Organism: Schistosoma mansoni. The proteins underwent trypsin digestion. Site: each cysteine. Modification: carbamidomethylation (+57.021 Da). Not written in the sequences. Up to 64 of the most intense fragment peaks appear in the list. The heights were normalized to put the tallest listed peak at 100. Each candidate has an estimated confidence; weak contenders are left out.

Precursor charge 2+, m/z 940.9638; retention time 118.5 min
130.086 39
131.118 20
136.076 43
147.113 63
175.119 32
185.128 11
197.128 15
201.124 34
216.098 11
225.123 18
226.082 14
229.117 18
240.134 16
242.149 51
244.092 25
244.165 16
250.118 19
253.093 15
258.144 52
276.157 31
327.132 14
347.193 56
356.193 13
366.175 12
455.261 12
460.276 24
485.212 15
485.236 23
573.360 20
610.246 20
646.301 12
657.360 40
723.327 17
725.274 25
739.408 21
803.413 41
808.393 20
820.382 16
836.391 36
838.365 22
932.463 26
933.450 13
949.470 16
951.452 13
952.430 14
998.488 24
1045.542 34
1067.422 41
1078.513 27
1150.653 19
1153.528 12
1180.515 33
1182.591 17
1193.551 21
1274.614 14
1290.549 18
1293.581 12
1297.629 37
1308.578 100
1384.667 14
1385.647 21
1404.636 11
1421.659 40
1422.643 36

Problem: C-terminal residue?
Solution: The residue is lysine (K).

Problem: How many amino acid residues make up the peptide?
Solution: The peptide is 16 residues long.

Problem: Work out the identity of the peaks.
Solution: y1-17 at 130.09, y1 at 147.11, int LA at 185.13, int EV-28 at 201.12, int NE-28 at 216.10, b2-17 at 225.12, int NE-18 at 226.08, int EV at 229.12, b2 at 242.15, int NE at 244.09, int DH at 253.09, y2-18 at 258.14, y2 at 276.16, y3 at 347.19, b3 at 356.19, int DHL at 366.18, y4 at 460.28, b4 at 485.24, y5 at 573.36, y7 at 803.41, a7 at 808.39, y14^2+ at 820.38, b7 at 836.39, y8 at 932.46, b8 at 949.47, y9 at 1045.54, b9 at 1078.51, y10 at 1182.59, b10 at 1193.55, b11-18 at 1290.55, y11 at 1297.63, b11 at 1308.58, b12-17 at 1404.64, b12 at 1421.66

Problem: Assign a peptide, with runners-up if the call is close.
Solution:
* LQNEVDHLEDDLLAEK | confident